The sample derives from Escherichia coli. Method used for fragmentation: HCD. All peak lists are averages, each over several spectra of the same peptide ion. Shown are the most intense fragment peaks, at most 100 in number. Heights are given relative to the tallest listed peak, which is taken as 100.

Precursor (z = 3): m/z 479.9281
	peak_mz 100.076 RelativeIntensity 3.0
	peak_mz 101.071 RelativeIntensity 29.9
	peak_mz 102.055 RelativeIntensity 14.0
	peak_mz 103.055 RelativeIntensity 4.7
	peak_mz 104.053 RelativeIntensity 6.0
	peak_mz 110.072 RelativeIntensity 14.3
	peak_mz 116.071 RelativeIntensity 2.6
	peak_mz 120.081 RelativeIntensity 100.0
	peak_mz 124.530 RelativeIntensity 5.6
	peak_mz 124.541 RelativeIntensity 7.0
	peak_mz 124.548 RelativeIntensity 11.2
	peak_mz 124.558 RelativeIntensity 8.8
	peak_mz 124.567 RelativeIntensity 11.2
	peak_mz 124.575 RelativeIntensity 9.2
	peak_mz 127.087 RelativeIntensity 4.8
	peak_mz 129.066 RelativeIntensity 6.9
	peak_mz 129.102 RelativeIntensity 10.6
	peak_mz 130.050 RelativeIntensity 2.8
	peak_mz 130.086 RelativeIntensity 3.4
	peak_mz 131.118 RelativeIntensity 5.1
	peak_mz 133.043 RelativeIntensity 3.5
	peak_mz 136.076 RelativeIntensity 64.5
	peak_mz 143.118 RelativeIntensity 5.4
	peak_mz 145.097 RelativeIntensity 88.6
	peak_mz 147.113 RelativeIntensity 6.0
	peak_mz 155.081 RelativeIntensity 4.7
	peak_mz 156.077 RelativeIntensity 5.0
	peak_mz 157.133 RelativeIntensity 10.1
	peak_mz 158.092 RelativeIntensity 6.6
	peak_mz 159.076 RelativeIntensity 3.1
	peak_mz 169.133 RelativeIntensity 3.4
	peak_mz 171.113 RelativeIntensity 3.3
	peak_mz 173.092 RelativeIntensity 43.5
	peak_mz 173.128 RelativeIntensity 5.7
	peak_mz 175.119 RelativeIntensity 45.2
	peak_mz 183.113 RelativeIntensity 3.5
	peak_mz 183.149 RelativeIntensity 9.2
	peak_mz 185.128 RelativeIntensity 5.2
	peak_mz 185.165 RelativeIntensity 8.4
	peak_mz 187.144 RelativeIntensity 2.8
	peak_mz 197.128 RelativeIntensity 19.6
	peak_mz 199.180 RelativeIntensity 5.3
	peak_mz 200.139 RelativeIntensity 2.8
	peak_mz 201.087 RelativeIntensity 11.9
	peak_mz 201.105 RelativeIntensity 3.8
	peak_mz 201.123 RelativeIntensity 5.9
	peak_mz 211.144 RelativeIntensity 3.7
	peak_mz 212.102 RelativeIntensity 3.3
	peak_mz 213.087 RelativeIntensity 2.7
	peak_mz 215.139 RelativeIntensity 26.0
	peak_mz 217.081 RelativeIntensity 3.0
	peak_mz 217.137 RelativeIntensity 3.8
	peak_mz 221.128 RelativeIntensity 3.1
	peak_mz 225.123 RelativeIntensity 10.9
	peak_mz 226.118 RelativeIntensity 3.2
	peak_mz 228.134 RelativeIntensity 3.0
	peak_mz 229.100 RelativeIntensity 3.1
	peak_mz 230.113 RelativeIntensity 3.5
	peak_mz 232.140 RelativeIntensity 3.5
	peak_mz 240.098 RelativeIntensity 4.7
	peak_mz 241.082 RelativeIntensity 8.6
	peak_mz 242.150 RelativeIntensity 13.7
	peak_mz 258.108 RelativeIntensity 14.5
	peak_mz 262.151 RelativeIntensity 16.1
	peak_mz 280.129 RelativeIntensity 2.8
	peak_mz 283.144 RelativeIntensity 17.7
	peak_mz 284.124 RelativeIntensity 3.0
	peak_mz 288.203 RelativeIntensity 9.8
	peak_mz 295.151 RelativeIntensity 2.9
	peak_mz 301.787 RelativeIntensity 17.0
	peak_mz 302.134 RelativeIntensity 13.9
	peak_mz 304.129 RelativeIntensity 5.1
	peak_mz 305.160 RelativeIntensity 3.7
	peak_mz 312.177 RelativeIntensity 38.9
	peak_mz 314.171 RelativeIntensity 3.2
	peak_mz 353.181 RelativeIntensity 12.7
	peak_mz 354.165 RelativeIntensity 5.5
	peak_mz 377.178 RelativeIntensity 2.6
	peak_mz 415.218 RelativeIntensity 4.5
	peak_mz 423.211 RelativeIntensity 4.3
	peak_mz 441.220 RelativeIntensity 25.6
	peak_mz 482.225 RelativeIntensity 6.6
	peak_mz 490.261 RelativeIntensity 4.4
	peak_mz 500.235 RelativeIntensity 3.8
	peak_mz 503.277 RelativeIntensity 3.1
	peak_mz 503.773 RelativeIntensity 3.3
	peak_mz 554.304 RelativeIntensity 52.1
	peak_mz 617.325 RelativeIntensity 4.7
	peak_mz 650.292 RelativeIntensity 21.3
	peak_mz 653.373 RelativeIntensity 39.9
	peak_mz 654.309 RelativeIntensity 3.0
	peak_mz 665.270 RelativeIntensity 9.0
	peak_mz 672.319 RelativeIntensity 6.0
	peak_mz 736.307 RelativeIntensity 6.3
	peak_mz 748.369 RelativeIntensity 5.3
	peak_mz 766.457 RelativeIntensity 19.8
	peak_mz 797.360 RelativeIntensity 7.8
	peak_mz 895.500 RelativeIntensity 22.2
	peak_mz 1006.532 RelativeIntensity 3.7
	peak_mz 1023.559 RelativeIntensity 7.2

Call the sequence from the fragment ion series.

With m/z 479.9281 and charge 3+, the precursor has a neutral mass of 1436.762 Da.

y ladder, starting at 19.018 for water plus a proton, read from the C-terminus:
y1 175.119: +156.101 = R
y2 312.177: +137.058 = H
y3 441.220: +129.043 = E
y4 554.304: +113.084 = L/I
y5 653.373: +99.069 = V
y6 766.457: +113.084 = L/I
y7 895.500: +129.043 = E
y8 1023.559: +128.059 = Q
Subtract the last y ion from the whole peptide (MH+): 414.21 = a gap of unknown composition

The b ladder begins at 1.007 (a proton) and is read from the N-terminus:
b2 173.092: +172.085 = tentatively A + T, order unknown
b3 302.134: +129.042 = E
b4 415.218: +113.084 = L/I
b6 672.319: +257.101 = tentatively A + W, or E + Q, order unknown

Reading, N- to C-terminus: {172.085}ELQELVLEHR (unresolved stretches are given as masses). Each L may be isoleucine.

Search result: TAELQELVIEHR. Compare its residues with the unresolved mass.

- TA: calculated 172.085, observed 172.085
Total: 1436.762 Da calculated, 1436.762 Da from the precursor.

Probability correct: 99%
What each peak is: a2 (145.10); y4 (554.30); y1 (175.12); b2 (173.09); y5 (653.37); y2 (312.18); immonium Q (101.07); y3 (441.22); y7 (895.50); y6 (766.46); immonium H (110.07); immonium E (102.06); b3 (302.13); y8 (1023.56); y1-NH3 (158.09); b6 (672.32); b2-H2O (155.08); b4 (415.22); y3-H2O (423.21); int ELQE (500.24); y8-NH3 (1006.53); y8-NH3²⁺ (503.77); int AEL (314.17); y8-H2O²⁺ (503.28); b6-H2O (654.31); b3-H2O (284.12); y2-NH3 (295.15)